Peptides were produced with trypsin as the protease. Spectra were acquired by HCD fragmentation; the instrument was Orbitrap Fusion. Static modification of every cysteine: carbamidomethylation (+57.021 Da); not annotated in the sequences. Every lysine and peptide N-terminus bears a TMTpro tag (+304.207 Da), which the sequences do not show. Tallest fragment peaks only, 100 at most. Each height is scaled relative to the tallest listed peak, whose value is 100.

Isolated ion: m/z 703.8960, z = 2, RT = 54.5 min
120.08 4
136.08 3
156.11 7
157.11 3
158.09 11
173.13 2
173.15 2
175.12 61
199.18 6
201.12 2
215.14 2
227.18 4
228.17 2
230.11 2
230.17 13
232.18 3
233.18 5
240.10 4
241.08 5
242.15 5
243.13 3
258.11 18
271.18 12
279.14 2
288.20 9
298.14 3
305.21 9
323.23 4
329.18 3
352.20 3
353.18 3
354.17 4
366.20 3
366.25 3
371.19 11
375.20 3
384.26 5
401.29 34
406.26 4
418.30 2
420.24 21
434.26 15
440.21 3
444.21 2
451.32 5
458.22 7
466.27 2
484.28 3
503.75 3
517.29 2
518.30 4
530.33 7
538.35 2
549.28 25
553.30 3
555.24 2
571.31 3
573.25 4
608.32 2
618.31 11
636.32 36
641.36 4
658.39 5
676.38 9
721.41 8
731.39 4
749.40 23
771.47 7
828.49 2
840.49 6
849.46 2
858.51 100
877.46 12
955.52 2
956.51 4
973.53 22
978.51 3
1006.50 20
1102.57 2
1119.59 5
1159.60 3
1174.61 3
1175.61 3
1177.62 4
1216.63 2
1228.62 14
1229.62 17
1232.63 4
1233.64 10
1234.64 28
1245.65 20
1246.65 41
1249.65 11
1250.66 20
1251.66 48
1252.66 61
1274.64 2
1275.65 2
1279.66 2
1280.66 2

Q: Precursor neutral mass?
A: Using (m/z − 1.00728) × 2, the mass is 1405.777 Da.

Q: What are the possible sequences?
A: EDSIQELLR, probability 99%

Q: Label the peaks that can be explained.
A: 858.51 y7; 175.12 y1; 636.32 b3; 401.29 y3; 549.28 b2; 749.40 b4; 973.53 y8; 1006.50 b6; 258.11 int(QE); 434.26 b1; 877.46 b5; 271.18 y2-17; 158.09 y1-17; 371.19 int(IQE); 618.31 b3-18; 288.20 y2; 305.21 whole tag; 721.41 a4; 771.47 y6; 530.33 y4; 458.22 int(SIQE); 840.49 y7-18; 199.18 int(LL-28); 384.26 y3-17; 1119.59 b7; 242.15 int(IQ); 658.39 y5; 731.39 b4-18; 406.26 a1; 240.10 int(QE-18); 227.18 int(LL); 956.51 y8-17; 641.36 y5-17; 157.11 y1-18; 484.28 int(IQEL); 243.13 int(EL); 329.18 int(SIQ); 978.51 a6; 353.18 int(IQE-18); 608.32 a3; 201.12 int(SI); 173.13 int(SI-28); 215.14 int(EL-28); 230.11 int(QE-28); 955.52 y8-18; 849.46 a5; 444.21 int(DSIQ)